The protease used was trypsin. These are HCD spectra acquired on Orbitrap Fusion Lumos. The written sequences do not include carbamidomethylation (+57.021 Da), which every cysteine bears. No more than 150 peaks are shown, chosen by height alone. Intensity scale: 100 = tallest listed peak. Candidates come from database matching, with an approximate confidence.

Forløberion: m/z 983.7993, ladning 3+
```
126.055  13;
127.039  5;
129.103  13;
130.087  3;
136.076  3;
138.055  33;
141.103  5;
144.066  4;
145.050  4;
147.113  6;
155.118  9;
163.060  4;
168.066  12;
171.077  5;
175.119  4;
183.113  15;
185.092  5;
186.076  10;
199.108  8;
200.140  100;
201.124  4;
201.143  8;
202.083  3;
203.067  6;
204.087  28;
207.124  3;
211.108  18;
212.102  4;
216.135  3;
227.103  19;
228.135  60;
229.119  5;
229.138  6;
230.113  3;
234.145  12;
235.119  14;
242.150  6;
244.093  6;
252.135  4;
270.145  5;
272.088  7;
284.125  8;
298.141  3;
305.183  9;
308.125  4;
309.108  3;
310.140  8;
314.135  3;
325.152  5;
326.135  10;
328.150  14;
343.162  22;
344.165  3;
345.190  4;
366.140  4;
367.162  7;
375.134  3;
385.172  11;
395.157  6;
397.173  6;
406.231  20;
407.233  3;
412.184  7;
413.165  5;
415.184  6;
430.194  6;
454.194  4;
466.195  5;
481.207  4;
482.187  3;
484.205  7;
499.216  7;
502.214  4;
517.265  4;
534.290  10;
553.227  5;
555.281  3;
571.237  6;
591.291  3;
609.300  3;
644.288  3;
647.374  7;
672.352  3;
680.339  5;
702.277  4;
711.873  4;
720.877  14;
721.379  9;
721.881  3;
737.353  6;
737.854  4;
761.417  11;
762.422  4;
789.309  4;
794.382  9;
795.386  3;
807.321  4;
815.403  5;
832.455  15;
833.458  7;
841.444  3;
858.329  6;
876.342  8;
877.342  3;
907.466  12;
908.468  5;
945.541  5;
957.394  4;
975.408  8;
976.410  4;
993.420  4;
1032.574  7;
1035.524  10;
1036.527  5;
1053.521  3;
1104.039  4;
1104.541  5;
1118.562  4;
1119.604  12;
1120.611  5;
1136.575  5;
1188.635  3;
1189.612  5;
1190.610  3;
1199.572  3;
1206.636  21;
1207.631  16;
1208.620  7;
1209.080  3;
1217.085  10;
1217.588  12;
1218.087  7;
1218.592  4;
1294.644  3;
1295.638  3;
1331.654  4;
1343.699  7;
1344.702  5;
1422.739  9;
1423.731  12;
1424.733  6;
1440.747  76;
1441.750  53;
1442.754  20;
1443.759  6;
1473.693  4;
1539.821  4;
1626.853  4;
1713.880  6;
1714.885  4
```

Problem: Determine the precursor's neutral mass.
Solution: Neutral mass: 2948.376 Da; formula: (m/z − 1.00728) × 3.

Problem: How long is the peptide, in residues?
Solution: 29 residues.

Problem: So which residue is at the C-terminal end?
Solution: Lysine (K).

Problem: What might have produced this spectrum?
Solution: NLDSSPETSSSMSSVPHSSSIANLQTASK (confidence 0.99)

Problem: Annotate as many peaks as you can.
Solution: 147.113 (y1 +K), 234.145 (y2 +S), 305.183 (y3 +A), 406.231 (y4 +T), 534.290 (y5 +Q), 647.374 (y6 +L), 761.417 (y7 +N), 832.455 (y8 +A), 945.541 (y9 +I), 1032.574 (y10 +S), 1119.604 (y11 +S), 1206.636 (y12 +S), 1343.699 (y13 +H), 672.352 (y13^2), 1440.747 (y14 +P), 720.877 (y14^2), 1539.821 (y15 +V), 1626.853 (y16 +S), 1713.880 (y17 +S), 1053.521 (y21^2), 1104.039 (y22^2 +T), 1217.085 (y24^2 +PE), 228.135 (b2 +NL), 343.162 (b3 +D), 430.194 (b4 +S), 129.103 (y1-H2O), 130.087 (y1-NH3), 216.135 (y2-H2O), 517.265 (y5-NH3), 1188.635 (y12-H2O), 1189.612 (y12-NH3), 1422.739 (y14-H2O), 1423.731 (y14-NH3), 711.873 (y14-H2O^2), 211.108 (b2-NH3), 325.152 (b3-H2O), 326.135 (b3-NH3), 412.184 (b4-H2O), 413.165 (b4-NH3), 499.216 (b5-H2O), 200.140 (a2), 183.113 (internal-SI-H2O), 185.092 (internal-SP), 199.108 (internal-PE-CO), 201.124 (internal-SI), 203.067 (internal-DS), 207.124 (internal-PH-CO), 212.102 (internal-QT-H2O), 227.103 (internal-PE), 229.119 (internal-LD), 230.113 (internal-QT), 235.119 (internal-PH), 242.150 (internal-LQ), 310.140 (internal-PET-H2O), 314.135 (internal-SPE), 328.150 (internal-PET), 415.184 (internal-SPET), 502.214 (internal-PETSS), 609.300 (internal-PHSSSI), 201.143 (a2 iso1), 229.138 (b2 iso1), 344.165 (b3 iso1), 407.233 (y4 iso1), 721.379 (y14^2 iso1), 721.881 (y14^2 iso2), 762.422 (y7 iso1), 833.458 (y8 iso1), 1104.541 (y22^2 iso1), 1120.611 (y11 iso1), 1190.610 (y12-NH3 iso1), 1207.631 (y12 iso1), 1217.588 (y24^2 iso1), 1218.087 (y24^2 iso2), 1218.592 (y24^2 iso3), 1344.702 (y13 iso1), 1424.733 (y14-NH3 iso1), 1441.750 (y14 iso1), 1442.754 (y14 iso2), 1443.759 (y14 iso3), 1714.885 (y17 iso1)

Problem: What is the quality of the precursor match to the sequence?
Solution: Theoretical m/z 983.7963; mass error +3.1 ppm.

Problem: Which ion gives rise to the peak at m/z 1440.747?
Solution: Assignment for m/z 1440.747: y14, i.e. the last 14 residues (PHSSSIANLQTASK), charge 1+.

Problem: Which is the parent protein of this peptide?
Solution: DmX-like protein 2 (Dmxl2, Q8BPN8, Mus musculus), residues 942 to 970.